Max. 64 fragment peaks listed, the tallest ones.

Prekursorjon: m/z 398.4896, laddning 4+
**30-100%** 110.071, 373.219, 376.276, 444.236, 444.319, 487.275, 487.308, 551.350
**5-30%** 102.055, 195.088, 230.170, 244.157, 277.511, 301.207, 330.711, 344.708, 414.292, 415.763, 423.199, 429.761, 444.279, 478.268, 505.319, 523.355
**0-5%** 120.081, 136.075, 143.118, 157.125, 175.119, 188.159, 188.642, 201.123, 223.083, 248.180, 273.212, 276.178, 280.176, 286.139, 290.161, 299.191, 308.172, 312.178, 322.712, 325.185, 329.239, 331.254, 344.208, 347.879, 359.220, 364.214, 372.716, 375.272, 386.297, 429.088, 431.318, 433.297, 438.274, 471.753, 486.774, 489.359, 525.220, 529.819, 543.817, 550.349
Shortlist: {"[+229.1629]-ALHHGIDLEK[+229.1629]": 0.99}
Precursor error: -0.1 ppm | Explained intensity: 69% | Taxon: Rattus norvegicus | Precursor neutral mass: 1589.929 Da | Residues the ladder does not order: none
Marked peaks:
m/z 102.055: Imm-E
m/z 110.071: Imm-H
m/z 188.642: y1++
m/z 195.088: int HG
m/z 230.170: whole tag
m/z 244.157: y2-H2O++
m/z 273.212: a1
m/z 276.178: b3++
m/z 286.139: int GID
m/z 301.207: b1
m/z 308.172: int HGI
m/z 325.185: b7+++
m/z 344.708: b4++
m/z 364.214: b5-H2O++
m/z 373.219: b5++
m/z 376.276: y1
m/z 386.297: a2
m/z 414.292: b2
m/z 423.199: int HGID
m/z 429.761: b6++
m/z 478.268: b7-H2O++
m/z 487.275: b7++
m/z 487.308: y2-H2O
m/z 505.319: y2
m/z 523.355: a3
m/z 543.817: b8++
m/z 551.350: b3

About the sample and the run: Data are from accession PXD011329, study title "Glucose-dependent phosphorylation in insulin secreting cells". The specimen is from Rattus norvegicus. The sample: strain: INS-1E; material: cell lysate; medium: Krebs-Ringer bicarbonate HEPES buffer; multiplexed conditions: high glucose 16.7 mM and low glucose 2.5 mM at 5, 30 and 60 min. The proteins were cleaved with trypsin. Note that the instrument was LTQ Orbitrap Elite.